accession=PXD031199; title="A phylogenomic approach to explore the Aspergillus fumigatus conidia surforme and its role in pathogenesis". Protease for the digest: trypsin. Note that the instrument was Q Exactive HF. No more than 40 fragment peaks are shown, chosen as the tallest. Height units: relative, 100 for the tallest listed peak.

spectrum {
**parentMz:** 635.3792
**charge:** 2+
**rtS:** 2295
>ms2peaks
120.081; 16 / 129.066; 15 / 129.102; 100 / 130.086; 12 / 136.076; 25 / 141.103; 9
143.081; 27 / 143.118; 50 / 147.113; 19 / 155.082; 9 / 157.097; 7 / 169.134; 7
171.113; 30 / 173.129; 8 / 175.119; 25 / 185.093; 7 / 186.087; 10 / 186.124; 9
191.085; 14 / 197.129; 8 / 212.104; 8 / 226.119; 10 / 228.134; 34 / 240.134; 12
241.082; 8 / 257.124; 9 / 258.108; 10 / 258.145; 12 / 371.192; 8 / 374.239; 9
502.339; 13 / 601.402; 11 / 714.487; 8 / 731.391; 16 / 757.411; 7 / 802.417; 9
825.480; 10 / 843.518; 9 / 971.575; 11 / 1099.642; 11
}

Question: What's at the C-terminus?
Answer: Lysine (K)

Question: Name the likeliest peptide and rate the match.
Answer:
1. AVGAGAELVKVQK - 99%

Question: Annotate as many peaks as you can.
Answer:
y1: 147.113
y3: 374.239
y4: 502.339
y5: 601.402
y6: 714.487
y7: 843.518
y9: 971.575
y11: 1099.642
b2: 171.113
b3: 228.134
y1-H2O: 129.102
y1-NH3: 130.086
y2-NH3: 258.145
a2: 143.118
int(GAG): 186.087
int(GAGA): 257.124
int(GAE): 258.108
int(GAEL): 371.192

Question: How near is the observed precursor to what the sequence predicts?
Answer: Referenced to the computed m/z of 635.3799, the error is -1.1 ppm.

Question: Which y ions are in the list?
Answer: y1, y3, y4, y5, y6, y7, y9 and y11.

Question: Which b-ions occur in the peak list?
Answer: b2 and b3.